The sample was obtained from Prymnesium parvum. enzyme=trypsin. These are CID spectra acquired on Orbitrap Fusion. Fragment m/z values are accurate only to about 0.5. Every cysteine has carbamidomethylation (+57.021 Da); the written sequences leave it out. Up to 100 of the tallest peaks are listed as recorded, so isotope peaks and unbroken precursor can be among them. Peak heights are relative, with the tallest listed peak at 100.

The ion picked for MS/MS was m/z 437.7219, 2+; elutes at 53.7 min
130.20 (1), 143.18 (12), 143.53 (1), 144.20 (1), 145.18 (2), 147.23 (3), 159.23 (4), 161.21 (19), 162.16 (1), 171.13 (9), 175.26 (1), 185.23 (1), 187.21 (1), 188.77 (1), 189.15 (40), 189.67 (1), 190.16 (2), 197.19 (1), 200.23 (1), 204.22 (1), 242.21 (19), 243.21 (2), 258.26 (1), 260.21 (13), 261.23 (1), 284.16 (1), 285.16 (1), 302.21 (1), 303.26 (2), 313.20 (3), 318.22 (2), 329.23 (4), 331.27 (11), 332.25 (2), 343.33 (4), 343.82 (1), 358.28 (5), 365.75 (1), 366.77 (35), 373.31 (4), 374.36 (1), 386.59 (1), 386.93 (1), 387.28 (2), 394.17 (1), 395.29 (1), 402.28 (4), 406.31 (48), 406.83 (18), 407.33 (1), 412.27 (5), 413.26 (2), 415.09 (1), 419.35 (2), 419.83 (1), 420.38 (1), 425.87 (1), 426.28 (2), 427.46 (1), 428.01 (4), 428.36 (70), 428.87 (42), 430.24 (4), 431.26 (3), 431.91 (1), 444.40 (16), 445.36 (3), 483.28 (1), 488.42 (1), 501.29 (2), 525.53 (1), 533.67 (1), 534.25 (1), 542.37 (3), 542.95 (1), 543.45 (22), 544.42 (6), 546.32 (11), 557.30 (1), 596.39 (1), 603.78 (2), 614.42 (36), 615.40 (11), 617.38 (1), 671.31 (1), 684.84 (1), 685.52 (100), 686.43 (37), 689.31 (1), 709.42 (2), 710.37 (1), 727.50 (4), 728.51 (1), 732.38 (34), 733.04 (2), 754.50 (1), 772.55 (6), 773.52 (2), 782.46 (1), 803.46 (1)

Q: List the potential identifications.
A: AAWDLNGK 99%

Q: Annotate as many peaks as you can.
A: b2 (143.18) | y1 (147.23) | imm W (159.23) | y3 (318.22) | b3 (329.23) | y6++ (366.77) | y7++ (402.28) | precursor-H2O++ (428.36) | b4 (444.40) | b4 13C (445.36) | y5 (546.32) | y6 (732.38)

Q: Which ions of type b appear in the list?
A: b2, b3 and b4.